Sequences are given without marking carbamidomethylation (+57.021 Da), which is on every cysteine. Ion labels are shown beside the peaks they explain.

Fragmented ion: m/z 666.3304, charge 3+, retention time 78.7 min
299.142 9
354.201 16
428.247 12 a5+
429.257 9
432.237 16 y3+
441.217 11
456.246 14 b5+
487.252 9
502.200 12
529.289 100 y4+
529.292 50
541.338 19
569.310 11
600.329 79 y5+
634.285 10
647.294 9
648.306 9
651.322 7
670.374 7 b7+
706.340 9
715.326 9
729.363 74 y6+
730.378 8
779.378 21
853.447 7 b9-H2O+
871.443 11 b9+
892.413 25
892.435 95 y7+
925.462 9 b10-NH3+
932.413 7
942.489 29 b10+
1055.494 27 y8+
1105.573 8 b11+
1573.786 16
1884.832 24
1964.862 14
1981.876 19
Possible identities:
1. GVEGIITSNAYYEAPWAR, probability 0.99
Modified residues: none
Theoretical neutral mass: 1995.9690 Da
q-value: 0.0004
Stretches of unproven order: G1-I5, I6-T7, S8-N9, W16-R18

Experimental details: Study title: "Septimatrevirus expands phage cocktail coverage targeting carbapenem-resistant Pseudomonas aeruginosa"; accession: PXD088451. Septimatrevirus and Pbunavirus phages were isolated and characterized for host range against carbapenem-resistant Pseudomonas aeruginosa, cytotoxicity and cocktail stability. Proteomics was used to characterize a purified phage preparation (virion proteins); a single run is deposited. Digestion was done with trypsin. Note that the instrument was timsTOF HT.